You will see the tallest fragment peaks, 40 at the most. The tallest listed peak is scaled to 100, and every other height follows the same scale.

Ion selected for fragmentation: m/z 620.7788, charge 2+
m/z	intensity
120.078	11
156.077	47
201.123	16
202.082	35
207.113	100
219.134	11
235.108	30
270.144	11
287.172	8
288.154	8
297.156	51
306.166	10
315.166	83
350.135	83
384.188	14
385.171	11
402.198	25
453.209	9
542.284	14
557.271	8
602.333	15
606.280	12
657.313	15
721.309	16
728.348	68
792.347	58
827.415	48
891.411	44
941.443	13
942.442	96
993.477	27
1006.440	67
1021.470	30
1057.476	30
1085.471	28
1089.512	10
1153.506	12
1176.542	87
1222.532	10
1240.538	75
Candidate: SFDVADRM[+15.9949]FH
Confidence in the match: 99%
PTMs: oxidation on M8; Calculated mass: 1239.5343 Da; From protein: WD repeat- and FYVE domain-containing protein 4 (WDFY4, Q6ZS81); Position in protein: 2662-2671; Neutral mass: 1239.543 Da; Stretches of unproven order: R7-F9
Matched peaks: 156.077: y1+, 207.113: a2+, 235.108: b2+, 350.135: b3+, 542.284: y4-CH4SO+, 606.280: y4+, 657.313: y5-CH4SO+, 721.309: y5+, 728.348: y6-CH4SO+, 792.347: y6+, 827.415: y7-CH4SO+, 891.411: y7+, 942.442: y8-CH4SO+, 1006.440: y8+, 1021.470: b9-CH4SO+, 1057.476: a9+, 1085.471: b9+, 1089.512: y9-CH4SO+, 1153.506: y9+, 1240.538: p+

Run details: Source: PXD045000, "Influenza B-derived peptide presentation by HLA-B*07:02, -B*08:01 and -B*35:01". Organism(s): Homo sapiens. Sample conditions: strain: C1R.B*35:01; material: B-lymphoblastoid cells; genotype: transfected with HLA-B*35:01; treatment: uninfected; extract: HLA class I peptides immunopurified with W6/32 antibody; fraction: pool 2. No protease was used to prepare these peptides. Spectrometer: Q Exactive.